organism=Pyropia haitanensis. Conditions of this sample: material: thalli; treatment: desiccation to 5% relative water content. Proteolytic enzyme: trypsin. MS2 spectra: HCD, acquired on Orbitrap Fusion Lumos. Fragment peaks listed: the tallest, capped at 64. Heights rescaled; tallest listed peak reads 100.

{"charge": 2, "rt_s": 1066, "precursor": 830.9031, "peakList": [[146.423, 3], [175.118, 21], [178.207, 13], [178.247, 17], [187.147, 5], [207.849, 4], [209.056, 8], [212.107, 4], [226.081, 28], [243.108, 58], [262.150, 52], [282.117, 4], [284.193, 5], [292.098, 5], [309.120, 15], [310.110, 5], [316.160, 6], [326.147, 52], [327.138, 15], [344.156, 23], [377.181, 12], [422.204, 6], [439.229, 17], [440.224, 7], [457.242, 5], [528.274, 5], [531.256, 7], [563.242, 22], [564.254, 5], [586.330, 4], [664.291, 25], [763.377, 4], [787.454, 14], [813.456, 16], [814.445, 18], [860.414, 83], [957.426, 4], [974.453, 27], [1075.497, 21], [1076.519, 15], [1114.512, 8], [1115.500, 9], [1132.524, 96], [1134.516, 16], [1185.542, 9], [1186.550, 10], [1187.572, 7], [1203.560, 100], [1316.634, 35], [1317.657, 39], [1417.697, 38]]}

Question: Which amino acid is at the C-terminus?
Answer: R = arginine.

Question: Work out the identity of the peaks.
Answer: y(1) +R at 175.118 | y(2) +S at 262.150 | y(3) +D at 377.181 | y(5) +GE at 563.242 | y(6) +T at 664.291 | y(8) +PV at 860.414 | y(9) +N at 974.453 | y(10) +T at 1075.497 | y(11) +G at 1132.524 | y(12) +A at 1203.560 | y(13) +L at 1316.634 | y(14) +T at 1417.697 | y(8)-NH3²⁺ at 422.204 | y(9)-NH3 at 957.426 | y(11)-H2O at 1114.512 | y(11)-NH3 at 1115.500 | y(12)-H2O at 1185.542 | y(12)-NH3 at 1186.550 | b(2)-H2O at 226.081 | int. AGTN at 344.156

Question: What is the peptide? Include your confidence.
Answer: NETLAGTNPVTGEDSR
Assignment confidence: fairly high, 90%
Lower-ranked matches: none in contention

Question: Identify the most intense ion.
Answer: The peak at m/z 1203.560 is the ion y(12), which here means the last 12 residues (AGTNPVTGEDSR), charge 1+.

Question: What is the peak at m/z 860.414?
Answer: m/z 860.414 is due to y(8), that is, the last 8 residues (PVTGEDSR), charge 1+.